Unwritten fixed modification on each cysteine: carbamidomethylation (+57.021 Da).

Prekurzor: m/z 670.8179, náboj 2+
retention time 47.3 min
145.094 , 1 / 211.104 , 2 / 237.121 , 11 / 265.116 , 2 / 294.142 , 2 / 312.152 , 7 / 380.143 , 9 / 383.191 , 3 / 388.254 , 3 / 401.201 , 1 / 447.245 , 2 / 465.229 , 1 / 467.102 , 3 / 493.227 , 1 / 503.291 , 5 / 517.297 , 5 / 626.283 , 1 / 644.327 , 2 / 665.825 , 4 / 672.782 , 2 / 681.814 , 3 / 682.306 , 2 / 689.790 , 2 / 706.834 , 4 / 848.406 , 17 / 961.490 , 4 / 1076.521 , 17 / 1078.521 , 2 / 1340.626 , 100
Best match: TYDICNAGLASR (prob. 90%)
PTMs: only the fixed ones; Monoisotopic mass: 1339.6190 Da; Mass error: +1.6 ppm; Explained intensity: 77%; Cleavages seen: 4 of 11; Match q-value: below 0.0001; Protein match: DUF302 domain-containing protein (CSP5_1827, A0A1N5WJ66); Position in protein: 53-64; Organism: Cuniculiplasma divulgatum; Neutral mass: 1339.621 Da; Stretches of unproven order: T1-Y2, C5-A7, G8-R12
Peak assignments: 1340.626 p+ | 1076.521 y10+ | 848.406 y8+ | 237.121 a2+ | 380.143 b3+ | 503.291 y5+ | 961.490 y9+ | 265.116 b2+ | 465.229 a4+ | 493.227 b4+

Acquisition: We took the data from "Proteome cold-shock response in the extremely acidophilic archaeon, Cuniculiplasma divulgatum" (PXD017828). The sample under study is from Cuniculiplasma divulgatum. The sample: strain: S5 (JCM 30642T); material: cells; medium: modified DSMZ medium 88. Enzyme used for proteolysis: trypsin.